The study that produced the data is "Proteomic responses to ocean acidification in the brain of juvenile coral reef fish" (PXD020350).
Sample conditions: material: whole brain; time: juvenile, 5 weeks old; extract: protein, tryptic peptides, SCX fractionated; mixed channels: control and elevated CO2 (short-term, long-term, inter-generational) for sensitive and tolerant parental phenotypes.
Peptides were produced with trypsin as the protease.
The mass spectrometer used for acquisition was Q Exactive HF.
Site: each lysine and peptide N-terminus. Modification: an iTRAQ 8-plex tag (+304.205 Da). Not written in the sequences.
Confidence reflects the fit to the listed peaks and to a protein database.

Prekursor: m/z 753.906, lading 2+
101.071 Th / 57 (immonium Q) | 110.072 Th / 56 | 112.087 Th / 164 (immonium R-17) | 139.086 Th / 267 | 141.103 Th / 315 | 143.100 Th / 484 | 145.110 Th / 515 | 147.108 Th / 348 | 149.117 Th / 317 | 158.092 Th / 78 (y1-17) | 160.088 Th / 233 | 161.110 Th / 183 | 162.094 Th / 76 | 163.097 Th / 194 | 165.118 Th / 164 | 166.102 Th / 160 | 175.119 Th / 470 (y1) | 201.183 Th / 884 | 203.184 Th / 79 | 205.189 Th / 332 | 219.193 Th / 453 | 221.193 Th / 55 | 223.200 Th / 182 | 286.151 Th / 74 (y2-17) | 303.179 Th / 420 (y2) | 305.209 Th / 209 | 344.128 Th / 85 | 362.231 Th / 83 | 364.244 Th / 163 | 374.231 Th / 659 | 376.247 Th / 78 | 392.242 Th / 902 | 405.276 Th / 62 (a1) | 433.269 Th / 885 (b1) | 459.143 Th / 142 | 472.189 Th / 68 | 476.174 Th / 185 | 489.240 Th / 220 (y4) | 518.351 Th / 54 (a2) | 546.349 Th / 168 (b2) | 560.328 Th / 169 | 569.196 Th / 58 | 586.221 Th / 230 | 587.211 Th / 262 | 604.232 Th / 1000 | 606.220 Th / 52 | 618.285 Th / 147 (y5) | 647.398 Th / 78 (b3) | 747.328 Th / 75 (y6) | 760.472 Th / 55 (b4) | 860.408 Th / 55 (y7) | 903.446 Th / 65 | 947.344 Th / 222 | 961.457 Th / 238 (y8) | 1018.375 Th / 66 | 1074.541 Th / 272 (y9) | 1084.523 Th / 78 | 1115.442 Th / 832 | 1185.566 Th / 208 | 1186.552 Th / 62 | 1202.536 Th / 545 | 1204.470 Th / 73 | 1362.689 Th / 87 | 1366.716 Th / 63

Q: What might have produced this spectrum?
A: QITIEEGEQR
Reliability: high